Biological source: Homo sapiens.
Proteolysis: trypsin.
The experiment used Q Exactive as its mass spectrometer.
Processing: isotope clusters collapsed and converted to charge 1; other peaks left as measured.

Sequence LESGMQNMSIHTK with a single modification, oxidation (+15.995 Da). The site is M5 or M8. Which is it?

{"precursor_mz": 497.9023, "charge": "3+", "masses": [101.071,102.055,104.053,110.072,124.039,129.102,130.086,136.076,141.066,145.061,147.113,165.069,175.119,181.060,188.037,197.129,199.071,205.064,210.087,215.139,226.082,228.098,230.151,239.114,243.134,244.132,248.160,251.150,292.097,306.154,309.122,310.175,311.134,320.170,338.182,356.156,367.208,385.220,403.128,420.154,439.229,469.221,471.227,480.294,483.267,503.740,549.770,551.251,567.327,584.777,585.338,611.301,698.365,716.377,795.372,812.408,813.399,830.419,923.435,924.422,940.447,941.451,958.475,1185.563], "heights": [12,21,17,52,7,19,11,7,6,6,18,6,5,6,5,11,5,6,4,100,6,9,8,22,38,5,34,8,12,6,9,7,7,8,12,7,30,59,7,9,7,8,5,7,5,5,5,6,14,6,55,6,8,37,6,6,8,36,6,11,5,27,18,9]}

The assignment to M5 agrees with y6 at 716.377, y7 at 830.419 and y8 at 958.475, while the assignment to M8 does not. The peptide is LESGM(+15.99)QNMSIHTK, with the modification on M5.

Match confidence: confident, 99%
Matched peaks: 147.113 = y1 | 248.160 = y2 | 385.220 = y3 | 585.338 = y5 | 716.377 = y6 | 830.419 = y7 | 958.475 = y8 | 243.134 = b2 | 129.102 = y1-H2O | 130.086 = y1-NH3 | 230.151 = y2-H2O | 367.208 = y3-H2O | 480.294 = y4-H2O | 567.327 = y5-H2O | 698.365 = y6-H2O | 812.408 = y7-H2O | 813.399 = y7-NH3 | 941.451 = y8-NH3 | 471.227 = y8-NH3^2+ | 1185.563 = y11-CH4SO | 215.139 = a2 | 145.061 = internal-SG | 205.064 = internal-GM(+15.99) | 239.114 = internal-HT | 251.150 = internal-IH | 292.097 = internal-SGM(+15.99) | 320.170 = internal-SIH-H2O | 338.182 = internal-SIH | 420.154 = internal-SGM(+15.99)Q | 439.229 = internal-SIHT | 469.221 = internal-MSIH | 101.071 = Imm-Q | 102.055 = Imm-E | 104.053 = Imm-M | 110.072 = Imm-H